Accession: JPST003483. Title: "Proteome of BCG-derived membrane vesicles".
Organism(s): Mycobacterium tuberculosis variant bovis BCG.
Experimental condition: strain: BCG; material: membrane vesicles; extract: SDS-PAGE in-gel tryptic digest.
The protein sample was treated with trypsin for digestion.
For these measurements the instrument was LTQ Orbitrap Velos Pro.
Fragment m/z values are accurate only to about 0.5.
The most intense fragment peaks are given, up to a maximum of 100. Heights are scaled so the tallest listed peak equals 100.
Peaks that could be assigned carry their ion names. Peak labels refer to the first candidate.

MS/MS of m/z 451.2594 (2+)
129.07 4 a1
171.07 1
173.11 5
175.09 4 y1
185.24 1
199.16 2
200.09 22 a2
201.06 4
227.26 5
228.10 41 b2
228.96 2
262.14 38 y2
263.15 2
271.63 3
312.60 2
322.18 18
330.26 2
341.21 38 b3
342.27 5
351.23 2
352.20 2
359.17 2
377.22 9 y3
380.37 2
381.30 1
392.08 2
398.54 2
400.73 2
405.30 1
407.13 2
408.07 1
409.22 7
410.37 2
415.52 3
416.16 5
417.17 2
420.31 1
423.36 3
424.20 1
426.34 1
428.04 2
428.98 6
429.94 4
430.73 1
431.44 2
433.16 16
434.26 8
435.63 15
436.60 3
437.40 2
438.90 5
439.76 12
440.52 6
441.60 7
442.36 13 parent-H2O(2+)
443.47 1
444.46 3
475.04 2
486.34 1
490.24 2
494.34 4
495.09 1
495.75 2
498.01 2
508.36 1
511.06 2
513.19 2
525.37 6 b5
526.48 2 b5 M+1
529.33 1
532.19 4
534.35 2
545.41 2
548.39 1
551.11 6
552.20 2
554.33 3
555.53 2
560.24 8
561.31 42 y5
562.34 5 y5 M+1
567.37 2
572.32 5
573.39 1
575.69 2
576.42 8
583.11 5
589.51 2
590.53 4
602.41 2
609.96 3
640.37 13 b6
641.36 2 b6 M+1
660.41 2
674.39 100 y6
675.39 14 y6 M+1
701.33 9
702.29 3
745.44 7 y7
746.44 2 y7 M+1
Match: (+57.02)-VAILADSR (high, 85%)
Mods: carbamidomethylation on the N-terminus | Chemical formula: C38H68N12O13 | Monoisotopic mass: 900.5029 Da | Precursor mass error: +1.5 ppm | Matched intensity: 55% | Cleavages seen: 6 of 7 | Source protein: ESX-3 secretion system protein EccD3 (eccD3, P9WNQ3) | Species: Mycobacterium tuberculosis | Residues the ladder does not order: L4-A5